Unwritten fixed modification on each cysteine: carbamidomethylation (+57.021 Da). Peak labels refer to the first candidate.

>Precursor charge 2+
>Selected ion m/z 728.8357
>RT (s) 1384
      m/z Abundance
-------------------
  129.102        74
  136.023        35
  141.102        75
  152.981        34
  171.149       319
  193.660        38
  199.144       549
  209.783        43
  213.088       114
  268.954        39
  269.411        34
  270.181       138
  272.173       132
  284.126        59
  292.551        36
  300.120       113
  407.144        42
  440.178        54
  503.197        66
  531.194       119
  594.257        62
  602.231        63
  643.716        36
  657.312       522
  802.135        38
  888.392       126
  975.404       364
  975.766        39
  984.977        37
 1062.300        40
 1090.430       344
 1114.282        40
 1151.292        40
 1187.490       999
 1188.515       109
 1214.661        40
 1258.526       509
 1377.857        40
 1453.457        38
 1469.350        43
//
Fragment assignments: 272.173 = y2 | 657.312 = y5 | 888.392 = y7 | 975.404 = y8 | 1090.430 = y9 | 1187.490 = y10 | 594.257 = y10(2+) | 1258.526 = y11 | 199.144 = b2 | 270.181 = b3 | 171.149 = a2 | 213.088 = int(PD) | 284.126 = int(APD) | 300.120 = int(PDS)
Potential peptides: {"VVAPDSCAPCQPR": 0.99}
Theoretical neutral mass: 1455.6599 Da; Bond coverage: 7 of 12; Protein's organism: Homo sapiens; Order taken from the database: C7-A8, P9-Q11, P12-R13

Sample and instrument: Sample: Homo sapiens. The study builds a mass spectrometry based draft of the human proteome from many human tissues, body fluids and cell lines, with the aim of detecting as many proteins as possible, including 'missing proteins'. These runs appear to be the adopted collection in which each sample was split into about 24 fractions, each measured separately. Precursors were fragmented using HCD.